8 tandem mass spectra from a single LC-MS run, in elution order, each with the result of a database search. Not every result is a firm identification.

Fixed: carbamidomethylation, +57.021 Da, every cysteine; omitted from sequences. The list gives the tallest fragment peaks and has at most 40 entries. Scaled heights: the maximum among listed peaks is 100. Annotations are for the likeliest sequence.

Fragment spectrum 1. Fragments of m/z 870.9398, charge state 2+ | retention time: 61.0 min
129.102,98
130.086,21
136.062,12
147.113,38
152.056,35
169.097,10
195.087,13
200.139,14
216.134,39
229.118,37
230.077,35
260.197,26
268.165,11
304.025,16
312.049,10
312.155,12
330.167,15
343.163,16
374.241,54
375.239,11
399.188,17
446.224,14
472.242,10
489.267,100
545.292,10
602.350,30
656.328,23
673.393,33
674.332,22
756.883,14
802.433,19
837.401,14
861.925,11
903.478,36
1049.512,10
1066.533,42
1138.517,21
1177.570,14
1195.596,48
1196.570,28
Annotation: nothing assigned
Ranked matches: no reliable match

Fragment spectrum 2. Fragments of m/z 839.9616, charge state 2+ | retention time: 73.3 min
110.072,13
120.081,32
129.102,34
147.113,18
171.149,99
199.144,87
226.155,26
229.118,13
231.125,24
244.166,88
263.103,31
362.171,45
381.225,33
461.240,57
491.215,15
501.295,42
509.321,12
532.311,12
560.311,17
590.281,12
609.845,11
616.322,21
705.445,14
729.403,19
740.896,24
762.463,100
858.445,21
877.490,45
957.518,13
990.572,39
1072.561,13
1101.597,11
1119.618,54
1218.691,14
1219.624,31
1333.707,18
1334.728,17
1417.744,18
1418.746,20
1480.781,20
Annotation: nothing assigned
Ranked matches: no reliable match

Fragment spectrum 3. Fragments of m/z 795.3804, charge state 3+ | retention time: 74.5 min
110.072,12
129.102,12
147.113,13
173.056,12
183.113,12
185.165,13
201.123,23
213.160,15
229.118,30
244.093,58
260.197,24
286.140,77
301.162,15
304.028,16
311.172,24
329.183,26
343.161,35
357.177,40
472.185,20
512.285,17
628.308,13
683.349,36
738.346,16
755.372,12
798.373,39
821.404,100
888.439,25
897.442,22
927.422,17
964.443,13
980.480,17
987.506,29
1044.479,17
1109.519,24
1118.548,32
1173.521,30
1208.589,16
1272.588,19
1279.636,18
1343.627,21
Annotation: nothing assigned
Ranked matches: not identified

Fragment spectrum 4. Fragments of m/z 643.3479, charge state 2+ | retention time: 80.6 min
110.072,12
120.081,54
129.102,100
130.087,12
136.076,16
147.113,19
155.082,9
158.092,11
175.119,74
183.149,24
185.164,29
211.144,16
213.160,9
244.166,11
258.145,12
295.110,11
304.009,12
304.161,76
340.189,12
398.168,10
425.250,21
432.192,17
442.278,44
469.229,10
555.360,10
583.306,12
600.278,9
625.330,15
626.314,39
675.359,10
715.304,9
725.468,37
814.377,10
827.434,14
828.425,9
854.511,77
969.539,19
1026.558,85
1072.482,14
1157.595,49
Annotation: nothing assigned
Ranked matches: no confident match

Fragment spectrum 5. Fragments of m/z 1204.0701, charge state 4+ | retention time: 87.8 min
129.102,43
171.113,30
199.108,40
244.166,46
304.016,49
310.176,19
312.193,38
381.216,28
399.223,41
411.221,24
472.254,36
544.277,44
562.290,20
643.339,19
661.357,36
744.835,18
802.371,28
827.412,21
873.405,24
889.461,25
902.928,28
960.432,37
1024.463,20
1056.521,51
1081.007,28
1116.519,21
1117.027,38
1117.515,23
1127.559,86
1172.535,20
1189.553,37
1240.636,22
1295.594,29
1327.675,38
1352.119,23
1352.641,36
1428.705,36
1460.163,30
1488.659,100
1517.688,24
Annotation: nothing assigned
Ranked matches: unidentified

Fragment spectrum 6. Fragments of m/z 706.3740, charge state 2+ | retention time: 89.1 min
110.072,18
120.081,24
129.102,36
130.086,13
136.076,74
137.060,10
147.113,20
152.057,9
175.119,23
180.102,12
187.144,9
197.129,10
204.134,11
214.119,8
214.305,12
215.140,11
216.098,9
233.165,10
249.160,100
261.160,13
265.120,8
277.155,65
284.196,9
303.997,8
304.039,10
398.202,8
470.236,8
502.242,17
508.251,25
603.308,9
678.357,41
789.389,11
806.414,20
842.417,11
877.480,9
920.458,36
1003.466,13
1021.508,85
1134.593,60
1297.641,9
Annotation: nothing assigned
Ranked matches: unidentified

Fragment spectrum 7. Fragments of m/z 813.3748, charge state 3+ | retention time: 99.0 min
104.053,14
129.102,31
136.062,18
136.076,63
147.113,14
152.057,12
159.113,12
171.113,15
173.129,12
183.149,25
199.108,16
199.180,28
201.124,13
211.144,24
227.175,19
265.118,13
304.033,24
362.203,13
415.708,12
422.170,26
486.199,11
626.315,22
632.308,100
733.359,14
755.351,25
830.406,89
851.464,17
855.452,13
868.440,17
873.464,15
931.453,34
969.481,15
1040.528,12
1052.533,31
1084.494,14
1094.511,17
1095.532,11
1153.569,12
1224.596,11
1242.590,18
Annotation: nothing assigned
Ranked matches: not identified

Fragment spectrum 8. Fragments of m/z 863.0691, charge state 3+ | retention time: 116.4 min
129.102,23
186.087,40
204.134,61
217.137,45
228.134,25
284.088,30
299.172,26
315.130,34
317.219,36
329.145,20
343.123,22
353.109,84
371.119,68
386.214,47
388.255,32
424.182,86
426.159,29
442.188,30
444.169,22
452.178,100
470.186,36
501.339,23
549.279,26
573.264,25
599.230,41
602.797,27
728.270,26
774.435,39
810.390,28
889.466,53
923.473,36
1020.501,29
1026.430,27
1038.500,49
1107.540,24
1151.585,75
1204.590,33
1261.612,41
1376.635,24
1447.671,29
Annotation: nothing assigned
Ranked matches: no peptide assigned

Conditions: Sample from Helicobacter cinaedi CCUG 18818 = ATCC BAA-847. Proteome of Helicobacter cinaedi strain BAA-847 was profiled under standard culture conditions and after 24 h infection of M1-type macrophages derived from donor blood, to find proteins linked to pathogenicity and foam cell formation. Experimental condition: strain: ATCC BAA-847. The peptides result from digestion with trypsin. Instrument = Q Exactive HF.